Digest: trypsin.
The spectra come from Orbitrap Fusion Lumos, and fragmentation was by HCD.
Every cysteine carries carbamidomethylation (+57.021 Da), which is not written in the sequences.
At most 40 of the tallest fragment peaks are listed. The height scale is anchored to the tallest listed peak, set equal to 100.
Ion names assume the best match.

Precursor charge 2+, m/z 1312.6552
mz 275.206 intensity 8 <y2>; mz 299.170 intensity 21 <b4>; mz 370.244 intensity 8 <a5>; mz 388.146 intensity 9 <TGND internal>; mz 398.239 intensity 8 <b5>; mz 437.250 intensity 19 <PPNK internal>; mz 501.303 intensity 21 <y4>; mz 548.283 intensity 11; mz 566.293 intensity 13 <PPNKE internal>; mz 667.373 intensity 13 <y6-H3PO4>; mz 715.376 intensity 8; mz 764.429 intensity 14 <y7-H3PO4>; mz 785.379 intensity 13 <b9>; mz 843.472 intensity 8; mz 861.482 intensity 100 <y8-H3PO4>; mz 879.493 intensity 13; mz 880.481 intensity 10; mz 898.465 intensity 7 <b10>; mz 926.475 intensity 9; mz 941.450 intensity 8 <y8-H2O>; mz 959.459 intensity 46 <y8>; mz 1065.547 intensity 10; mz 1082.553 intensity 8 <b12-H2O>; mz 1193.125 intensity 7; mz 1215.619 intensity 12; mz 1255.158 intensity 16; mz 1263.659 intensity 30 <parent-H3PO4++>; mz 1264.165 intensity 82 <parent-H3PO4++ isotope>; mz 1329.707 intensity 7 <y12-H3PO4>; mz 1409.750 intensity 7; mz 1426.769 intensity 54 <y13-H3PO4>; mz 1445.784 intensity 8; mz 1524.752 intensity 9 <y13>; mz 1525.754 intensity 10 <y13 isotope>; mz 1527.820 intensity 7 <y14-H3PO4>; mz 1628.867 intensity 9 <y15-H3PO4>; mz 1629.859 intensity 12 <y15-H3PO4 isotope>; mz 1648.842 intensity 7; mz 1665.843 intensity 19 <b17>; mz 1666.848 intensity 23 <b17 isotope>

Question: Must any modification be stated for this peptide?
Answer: Yes, it is modified: phosphorylation on S21.

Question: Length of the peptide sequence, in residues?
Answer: It contains 25 residues.

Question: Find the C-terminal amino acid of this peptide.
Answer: Lysine, K.

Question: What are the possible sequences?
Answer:
1) AAVGVTGNDITTPPNKEPPPS[Phospho]PEKK: 0.99

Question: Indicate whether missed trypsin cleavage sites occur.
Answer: The chain stayed uncut after K16 and K24, which makes 2.

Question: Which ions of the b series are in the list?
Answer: b4, b5, b9, b10 and b17.

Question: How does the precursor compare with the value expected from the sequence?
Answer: The deviation from the calculated m/z of 1312.6520 is +2.4 ppm.

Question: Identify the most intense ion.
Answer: Assignment for m/z 861.482: y8-H3PO4, i.e. the last 8 residues (PPPSPEKK), charge 1+ after loss of phosphoric acid.